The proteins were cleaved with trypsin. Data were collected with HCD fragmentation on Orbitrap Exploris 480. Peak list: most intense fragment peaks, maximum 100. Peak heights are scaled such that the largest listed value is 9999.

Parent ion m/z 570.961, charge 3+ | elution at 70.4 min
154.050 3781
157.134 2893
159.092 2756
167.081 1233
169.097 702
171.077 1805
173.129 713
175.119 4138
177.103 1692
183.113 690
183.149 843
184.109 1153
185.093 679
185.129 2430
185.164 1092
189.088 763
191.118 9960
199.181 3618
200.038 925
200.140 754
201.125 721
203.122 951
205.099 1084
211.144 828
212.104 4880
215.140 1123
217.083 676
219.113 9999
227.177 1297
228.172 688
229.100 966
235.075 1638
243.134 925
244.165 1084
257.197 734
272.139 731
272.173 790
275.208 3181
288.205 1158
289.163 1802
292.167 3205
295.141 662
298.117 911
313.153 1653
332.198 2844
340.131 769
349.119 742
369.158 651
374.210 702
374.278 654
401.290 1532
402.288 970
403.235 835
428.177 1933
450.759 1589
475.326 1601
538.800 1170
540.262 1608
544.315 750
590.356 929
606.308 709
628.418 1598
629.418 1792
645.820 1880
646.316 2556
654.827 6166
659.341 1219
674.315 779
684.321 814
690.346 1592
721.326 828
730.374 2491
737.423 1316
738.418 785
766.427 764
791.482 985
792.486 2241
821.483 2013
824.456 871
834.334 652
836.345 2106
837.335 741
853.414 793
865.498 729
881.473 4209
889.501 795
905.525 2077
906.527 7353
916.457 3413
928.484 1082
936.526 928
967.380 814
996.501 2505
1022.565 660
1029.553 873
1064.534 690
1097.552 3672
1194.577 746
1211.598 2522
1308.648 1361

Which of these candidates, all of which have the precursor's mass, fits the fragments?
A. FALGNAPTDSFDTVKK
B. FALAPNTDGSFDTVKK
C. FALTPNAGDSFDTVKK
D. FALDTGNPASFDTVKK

Choice B (FALAPNTDGSFDTVKK).

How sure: very high, 99%
Fragment ions: 219.113 [b2] | 191.118 [a2] | 654.827 [y12++] | 881.473 [y8] | 1097.552 [y10] | 275.208 [y2] | 332.198 [b3] | 646.316 [y12-NH3++] | 1211.598 [y11] | 996.501 [y9] | 428.177 [internal PNTD] | 645.820 [y12-H2O++] | 313.153 [internal PNT] | 475.326 [y4] | 690.346 [y13++] | 1308.648 [y12] | 737.423 [y6] | 590.356 [y5] | 824.456 [y7] | 403.235 [b4] | 1194.577 [y11-NH3] | 257.197 [y2-H2O] | 606.308 [y11++] | 295.141 [internal PNT-H2O] | 374.278 [y3]
Probably mixed in: ILWADAGTAPK, charge 2, m/z 571.81; its peaks: 227.177 [b2] | 244.165 [y2] | 544.315 [y6] | 659.341 [y7] | 730.374 [y8] | 916.457 [y9]